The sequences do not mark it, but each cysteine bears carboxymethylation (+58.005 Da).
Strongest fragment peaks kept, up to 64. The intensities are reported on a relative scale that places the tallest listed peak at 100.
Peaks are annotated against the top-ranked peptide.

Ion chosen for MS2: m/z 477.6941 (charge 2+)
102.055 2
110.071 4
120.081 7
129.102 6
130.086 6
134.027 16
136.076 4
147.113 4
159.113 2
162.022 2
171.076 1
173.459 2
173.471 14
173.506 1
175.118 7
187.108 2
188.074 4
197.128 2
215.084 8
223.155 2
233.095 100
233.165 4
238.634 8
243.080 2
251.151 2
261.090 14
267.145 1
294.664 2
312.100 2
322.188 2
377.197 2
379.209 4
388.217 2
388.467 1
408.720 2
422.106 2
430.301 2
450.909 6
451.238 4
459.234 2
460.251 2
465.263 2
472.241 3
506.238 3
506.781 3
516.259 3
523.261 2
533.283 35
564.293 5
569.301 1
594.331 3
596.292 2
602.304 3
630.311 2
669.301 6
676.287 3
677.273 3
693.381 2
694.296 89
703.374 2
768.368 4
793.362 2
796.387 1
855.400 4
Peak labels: y1 +R (175.118) | y2 +F (322.188) | y3 +G (379.209) | y4^2+ +P (238.634) | y5 +G (533.283) | y5^2+ (267.145) | y6 +C (694.296) | y7 +V (793.362) | b2 +CV (261.090) | b3 +C (422.106) | y4-NH3 (459.234) | y5-NH3 (516.259) | y6-NH3 (677.273) | b2-H2O (243.080) | a1 (134.027) | a2 (233.095) | Imm-F (120.081)
Call: CVCGPGFR (confidence 0.99)
Modifications: only the fixed ones
Formula: C39H59N11O13S2
Calculated mass: 953.3735 Da
Matched intensity: 66%
Cleavages seen: 7 of 7
Measured neutral mass: 953.374 Da
Residues the ladder does not order: none

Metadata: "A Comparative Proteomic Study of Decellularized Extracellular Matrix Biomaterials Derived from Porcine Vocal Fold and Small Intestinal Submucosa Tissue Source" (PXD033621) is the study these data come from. The material is from Sus scrofa. Sample details: material: vocal fold; treatment: native (not decellularized). Digestion enzyme: trypsin. Mass spectrometer: Orbitrap Fusion.